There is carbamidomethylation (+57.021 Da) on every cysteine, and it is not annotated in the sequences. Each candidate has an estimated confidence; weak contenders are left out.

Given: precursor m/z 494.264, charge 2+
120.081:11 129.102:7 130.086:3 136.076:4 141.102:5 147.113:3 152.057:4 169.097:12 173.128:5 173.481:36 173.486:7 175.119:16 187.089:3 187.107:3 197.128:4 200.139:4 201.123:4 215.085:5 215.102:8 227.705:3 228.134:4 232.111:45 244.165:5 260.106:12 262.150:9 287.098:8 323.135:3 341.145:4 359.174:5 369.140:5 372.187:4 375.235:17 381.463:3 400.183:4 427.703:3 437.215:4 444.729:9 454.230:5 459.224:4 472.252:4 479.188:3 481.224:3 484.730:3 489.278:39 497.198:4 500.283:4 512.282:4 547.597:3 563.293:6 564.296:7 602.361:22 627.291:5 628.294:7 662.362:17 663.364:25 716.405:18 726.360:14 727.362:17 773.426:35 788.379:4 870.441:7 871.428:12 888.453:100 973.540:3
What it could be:
1. VN(+0.98)GNLNLSR	almost certain, 99%
PTMs: deamidation on N2; Chemical formula: C40H70N14O15; Intensity explained: 50%; Backbone bonds with an ion: 8 of 8; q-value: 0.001; Protein's organism: Chlamydomonas reinhardtii; Precursor neutral mass: 986.513 Da; Order not fixed by the main ion series: none
Labelled peaks:
120.081 11 none
129.102 7 none
130.086 3 none
136.076 4 none
141.102 5 none
147.113 3 none
152.057 4 none
169.097 12 none
173.128 5 int LS-CO
173.481 36 none
173.486 7 none
175.119 16 y1
187.089 3 none
187.107 3 a2
197.128 4 none
200.139 4 int NL-CO
201.123 4 int LS
215.085 5 none
215.102 8 b2
227.705 3 none
228.134 4 int NL
232.111 45 none
244.165 5 none
260.106 12 none
262.150 9 y2
287.098 8 int N(+0.98)GN
323.135 3 none
341.145 4 none
359.174 5 none
369.140 5 b4-NH3
372.187 4 none
375.235 17 y3
381.463 3 none
400.183 4 int N(+0.98)GNL
427.703 3 none
437.215 4 none
444.729 9 y8^2
454.230 5 none
459.224 4 none
472.252 4 y4-NH3
479.188 3 none
481.224 3 none
484.730 3 none
489.278 39 y4
497.198 4 none
500.283 4 none
512.282 4 none
547.597 3 none
563.293 6 none
564.296 7 none
602.361 22 y5
627.291 5 none
628.294 7 none
662.362 17 none
663.364 25 none
716.405 18 y6
726.360 14 none
727.362 17 none
773.426 35 y7
788.379 4 none
870.441 7 y8-H2O
871.428 12 y8-NH3
888.453 100 y8
973.540 3 none

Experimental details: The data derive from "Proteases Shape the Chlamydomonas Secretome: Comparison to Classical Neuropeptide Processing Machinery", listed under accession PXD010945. The sample material stems from Chlamydomonas reinhardtii. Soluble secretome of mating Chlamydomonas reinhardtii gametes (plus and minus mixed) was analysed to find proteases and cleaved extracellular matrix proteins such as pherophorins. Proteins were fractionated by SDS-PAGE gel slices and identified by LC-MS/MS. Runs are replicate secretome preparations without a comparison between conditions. Experimental condition: material: soluble secretome of mating gametes; extract: SDS-PAGE gel slice, tryptic digest. The protein sample was treated with trypsin for digestion. Fragmentation was carried out by HCD, with Orbitrap Fusion as the instrument.